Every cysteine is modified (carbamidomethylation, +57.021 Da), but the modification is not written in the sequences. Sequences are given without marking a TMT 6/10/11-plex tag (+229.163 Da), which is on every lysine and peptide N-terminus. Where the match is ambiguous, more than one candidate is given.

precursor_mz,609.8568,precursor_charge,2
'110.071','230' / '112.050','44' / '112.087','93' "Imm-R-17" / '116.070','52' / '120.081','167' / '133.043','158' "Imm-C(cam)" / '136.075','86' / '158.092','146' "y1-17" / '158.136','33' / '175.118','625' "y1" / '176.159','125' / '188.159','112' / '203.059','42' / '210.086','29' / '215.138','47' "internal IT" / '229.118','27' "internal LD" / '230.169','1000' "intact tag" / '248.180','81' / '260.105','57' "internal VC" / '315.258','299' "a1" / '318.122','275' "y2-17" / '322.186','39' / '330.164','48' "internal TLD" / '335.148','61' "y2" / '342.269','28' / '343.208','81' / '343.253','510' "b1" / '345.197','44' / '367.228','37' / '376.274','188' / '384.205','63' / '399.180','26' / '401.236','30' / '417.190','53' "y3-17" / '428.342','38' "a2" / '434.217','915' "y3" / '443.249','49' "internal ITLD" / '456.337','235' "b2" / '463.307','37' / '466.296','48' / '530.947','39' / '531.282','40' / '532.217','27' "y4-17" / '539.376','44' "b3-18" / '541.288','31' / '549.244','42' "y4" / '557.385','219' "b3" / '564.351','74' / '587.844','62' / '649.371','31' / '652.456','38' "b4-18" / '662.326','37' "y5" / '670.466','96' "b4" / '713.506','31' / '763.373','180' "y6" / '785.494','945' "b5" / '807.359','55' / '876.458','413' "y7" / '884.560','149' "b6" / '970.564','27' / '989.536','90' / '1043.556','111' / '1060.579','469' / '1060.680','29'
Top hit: IITLDVCR (0.99)
Chemical formula: C50[13C]4H96N13[15N]O15S | Precursor mass error: -1.2 ppm | Share of listed intensity explained: 72% | Source protein: RNA helicase (NEMVEDRAFT_v1g158506, A7RGX3) | Position in protein: 198-205 | Measured neutral mass: 1217.699 Da

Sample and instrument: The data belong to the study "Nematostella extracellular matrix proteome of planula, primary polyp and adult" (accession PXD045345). The analysed material came from Nematostella vectensis. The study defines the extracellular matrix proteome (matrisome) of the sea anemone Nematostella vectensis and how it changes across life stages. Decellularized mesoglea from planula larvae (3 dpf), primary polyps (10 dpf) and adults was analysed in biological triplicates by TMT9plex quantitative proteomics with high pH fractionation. Experimental condition: material: decellularized mesoglea (extracellular matrix). Protease: trypsin. These spectra were measured on Q Exactive.